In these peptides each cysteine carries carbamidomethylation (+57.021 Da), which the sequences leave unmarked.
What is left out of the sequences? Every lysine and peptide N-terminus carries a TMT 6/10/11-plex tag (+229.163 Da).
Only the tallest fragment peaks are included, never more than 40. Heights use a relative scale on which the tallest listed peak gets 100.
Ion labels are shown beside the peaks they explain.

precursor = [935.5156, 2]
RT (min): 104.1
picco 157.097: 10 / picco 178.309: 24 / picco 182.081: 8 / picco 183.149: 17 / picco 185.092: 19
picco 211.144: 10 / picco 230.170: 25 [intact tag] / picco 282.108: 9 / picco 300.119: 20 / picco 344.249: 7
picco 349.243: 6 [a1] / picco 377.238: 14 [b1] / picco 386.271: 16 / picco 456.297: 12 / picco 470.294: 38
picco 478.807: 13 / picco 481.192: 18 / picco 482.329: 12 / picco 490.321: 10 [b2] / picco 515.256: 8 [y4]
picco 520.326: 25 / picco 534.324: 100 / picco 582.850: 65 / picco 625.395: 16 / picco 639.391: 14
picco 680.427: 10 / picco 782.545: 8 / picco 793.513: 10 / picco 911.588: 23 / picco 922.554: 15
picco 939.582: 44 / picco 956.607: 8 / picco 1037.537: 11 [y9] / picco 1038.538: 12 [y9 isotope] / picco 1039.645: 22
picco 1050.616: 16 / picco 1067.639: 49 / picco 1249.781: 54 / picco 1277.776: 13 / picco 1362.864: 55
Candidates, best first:
* FLLTEPPLNTPENR, probability 60%
* something unlisted, probability 40%
Neutral mass: 1869.017 Da

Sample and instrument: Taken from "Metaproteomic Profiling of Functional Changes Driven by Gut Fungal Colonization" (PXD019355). Species: Mus musculus. Experimental condition: material: jejunal tissue. Cleaved with trypsin. Spectra from Orbitrap Fusion Lumos, fragmentation method HCD.